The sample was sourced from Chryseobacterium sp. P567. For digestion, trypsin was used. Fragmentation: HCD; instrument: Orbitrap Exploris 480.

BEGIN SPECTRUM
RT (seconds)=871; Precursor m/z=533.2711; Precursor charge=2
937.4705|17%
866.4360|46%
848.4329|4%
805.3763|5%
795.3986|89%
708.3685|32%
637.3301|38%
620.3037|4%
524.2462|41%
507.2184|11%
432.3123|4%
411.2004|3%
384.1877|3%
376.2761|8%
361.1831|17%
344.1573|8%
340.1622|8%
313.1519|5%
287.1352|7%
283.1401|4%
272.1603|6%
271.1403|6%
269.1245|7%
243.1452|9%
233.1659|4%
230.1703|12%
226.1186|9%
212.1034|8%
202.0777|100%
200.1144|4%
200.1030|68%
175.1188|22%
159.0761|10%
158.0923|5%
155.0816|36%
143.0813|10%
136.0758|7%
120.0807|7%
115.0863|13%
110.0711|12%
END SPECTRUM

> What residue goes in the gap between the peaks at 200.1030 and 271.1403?
The interval measures 71.0373 and matches alanine (A), residue mass 71.0371.

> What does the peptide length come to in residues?
11 residues.

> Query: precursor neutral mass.
Multiplying (m/z − 1.00728) by 2 gives a neutral mass of 1064.528 Da.

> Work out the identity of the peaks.
- y1, 175.12
- y3, 361.18
- y4, 524.25
- y5, 637.33
- y6, 708.37
- y7, 795.40
- y8, 866.44
- y9, 937.47
- b3, 200.10
- b4, 271.14
- y1-NH3, 158.09
- y2-NH3, 287.14
- y3-NH3, 344.16
- y4-NH3, 507.22
- y5-NH3, 620.30
- y8-H2O, 848.43
- b5-H2O, 340.16
- b6-H2O, 411.20
- a4, 243.15
- internal AA-CO, 115.09
- internal AA, 143.08
- internal AS, 159.08
- internal SAL, 272.16
- Imm-Y, 136.08

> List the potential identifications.
GAAASALYGER
Match confidence: 99%
Also possible: nothing close

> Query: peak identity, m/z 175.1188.
mz=175.1188; ion=y1; description=the last residue (R), charge 1+

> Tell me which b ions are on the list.
b3 and b4.

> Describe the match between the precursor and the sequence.
m/z (calc) = 533.2698; error = +2.4 ppm.